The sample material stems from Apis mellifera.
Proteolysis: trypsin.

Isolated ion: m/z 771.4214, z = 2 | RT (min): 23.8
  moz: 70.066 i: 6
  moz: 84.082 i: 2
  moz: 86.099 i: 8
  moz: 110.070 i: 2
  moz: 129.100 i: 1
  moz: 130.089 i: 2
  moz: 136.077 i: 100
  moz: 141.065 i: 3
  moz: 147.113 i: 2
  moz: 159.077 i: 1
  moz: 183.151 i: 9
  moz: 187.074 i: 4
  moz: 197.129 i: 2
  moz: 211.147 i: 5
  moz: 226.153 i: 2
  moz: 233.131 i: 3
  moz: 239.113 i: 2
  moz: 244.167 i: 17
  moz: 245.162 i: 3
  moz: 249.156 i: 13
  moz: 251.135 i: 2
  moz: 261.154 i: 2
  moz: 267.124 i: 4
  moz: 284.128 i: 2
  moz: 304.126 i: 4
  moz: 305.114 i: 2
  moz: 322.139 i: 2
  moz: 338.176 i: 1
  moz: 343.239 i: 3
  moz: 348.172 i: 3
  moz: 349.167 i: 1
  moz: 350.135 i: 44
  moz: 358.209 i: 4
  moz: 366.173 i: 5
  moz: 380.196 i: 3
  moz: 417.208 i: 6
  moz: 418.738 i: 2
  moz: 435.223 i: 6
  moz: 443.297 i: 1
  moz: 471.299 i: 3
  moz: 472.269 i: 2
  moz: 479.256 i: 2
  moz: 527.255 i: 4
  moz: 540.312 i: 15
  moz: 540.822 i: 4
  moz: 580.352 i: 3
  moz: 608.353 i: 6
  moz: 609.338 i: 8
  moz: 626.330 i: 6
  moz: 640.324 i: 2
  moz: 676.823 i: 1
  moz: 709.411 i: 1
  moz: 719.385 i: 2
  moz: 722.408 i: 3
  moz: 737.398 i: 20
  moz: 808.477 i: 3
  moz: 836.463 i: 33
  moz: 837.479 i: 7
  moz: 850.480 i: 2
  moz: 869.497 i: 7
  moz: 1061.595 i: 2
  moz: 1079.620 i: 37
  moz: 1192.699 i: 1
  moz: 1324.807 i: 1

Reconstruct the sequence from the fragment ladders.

The neutral mass of the precursor (m/z 771.4214, 2+) is 1540.828 Da.

Starting from water plus a proton (19.018), the y series reads from the C-terminus:
y1 147.113: +128.095 = K
y2 244.167: +97.054 = P
y3 343.239: +99.072 = V
y4 472.269: +129.030 = E
y5 609.338: +137.069 = H
y6 722.408: +113.070 = L/I
y? 1079.620: +357.212 = an unresolved gap
y? 1192.699: +113.079 = L/I
From the final y ion to the full peptide (MH+): 349.14 = tentatively W + Y, order unknown

b series, reading in from the N-terminus, initial value a proton (1.007):
b? 187.074: +186.067 = tentatively W, or A + D, or E + G, order unknown
b? 350.135: +163.061 = Y

These singly charged ions give only part of the sequence: {186.067}YL{357.212}LHEVPK. Any L could be I.

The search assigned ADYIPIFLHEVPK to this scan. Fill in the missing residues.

AD weighs 186.064, for the gap of 186.067.
PIF weighs 357.205, for the gap of 357.212.
Total: 1540.829 Da calculated, 1540.828 Da from the precursor.

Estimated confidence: 99%
Ion assignments: {"y1": 147.11, "y2": 244.17, "y3": 343.24, "y4": 472.27, "y5": 609.34, "y6": 722.41, "y7": 869.50, "y9": 1079.62, "y9++": 540.31, "y10": 1192.70, "b2": 187.07, "b3": 350.14, "y1-H2O": 129.10, "y1-NH3": 130.09, "y2-H2O": 226.15, "y9-H2O": 1061.60, "a2": 159.08, "a3": 322.14, "internal IP-CO": 183.15, "internal VP": 197.13, "internal IP": 211.15, "internal HEV-H2O": 348.17, "internal PIF": 358.21, "internal HEV": 366.17, "internal LHE": 380.20, "internal IPIF": 471.30, "internal LHEV": 479.26, "internal FLHE": 527.26, "internal PIFLH": 608.35, "internal PIFLHE": 737.40, "imm P": 70.07, "imm K-NH3": 84.08, "imm L/I": 86.10, "imm H": 110.07, "imm Y": 136.08, "y9++ isotope": 540.82}